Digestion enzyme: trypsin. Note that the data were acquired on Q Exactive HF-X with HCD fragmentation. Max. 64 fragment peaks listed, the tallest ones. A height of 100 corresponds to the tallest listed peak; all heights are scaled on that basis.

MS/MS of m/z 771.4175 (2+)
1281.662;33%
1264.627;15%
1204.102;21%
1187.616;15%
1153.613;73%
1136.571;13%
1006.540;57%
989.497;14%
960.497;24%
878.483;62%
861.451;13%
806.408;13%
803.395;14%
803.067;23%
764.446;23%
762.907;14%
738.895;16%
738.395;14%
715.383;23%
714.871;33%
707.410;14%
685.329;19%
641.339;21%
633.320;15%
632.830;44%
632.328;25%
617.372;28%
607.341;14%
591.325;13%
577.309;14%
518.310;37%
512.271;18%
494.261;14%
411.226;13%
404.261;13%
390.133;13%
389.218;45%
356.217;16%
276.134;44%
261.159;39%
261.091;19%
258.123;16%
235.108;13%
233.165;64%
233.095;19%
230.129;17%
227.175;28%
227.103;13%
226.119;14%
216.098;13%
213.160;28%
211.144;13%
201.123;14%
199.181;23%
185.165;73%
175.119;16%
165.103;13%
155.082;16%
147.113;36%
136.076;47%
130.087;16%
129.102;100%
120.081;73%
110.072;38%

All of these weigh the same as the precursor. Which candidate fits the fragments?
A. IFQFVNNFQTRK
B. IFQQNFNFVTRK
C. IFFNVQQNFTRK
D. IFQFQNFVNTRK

Option D. In terms of matched b and y ions, the counts are 10 for A, 10 for B, 6 for C and 14 for D.

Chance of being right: 0.99
Assigned peaks: y(1)-H2O (129.102), Imm-F (120.081), y(9) (1153.613), a(2) (233.165), y(7) (878.483), y(8) (1006.540), b(3) (389.218), y(10)-NH3++ (632.830), internal FQ (276.134), b(2) (261.159), y(4) (518.310), y(1) (147.113), y(11)++ (714.871), y(10) (1281.662), y(5) (617.372), y(10)-H2O++ (632.328), y(6) (764.446), y(10)++ (641.339), y(1)-NH3 (130.087), y(9)++ (577.309), parent-NH3++ (762.907), internal NT (216.098), y(3) (404.261), y(7)-NH3 (861.451), y(9)-NH3 (1136.571)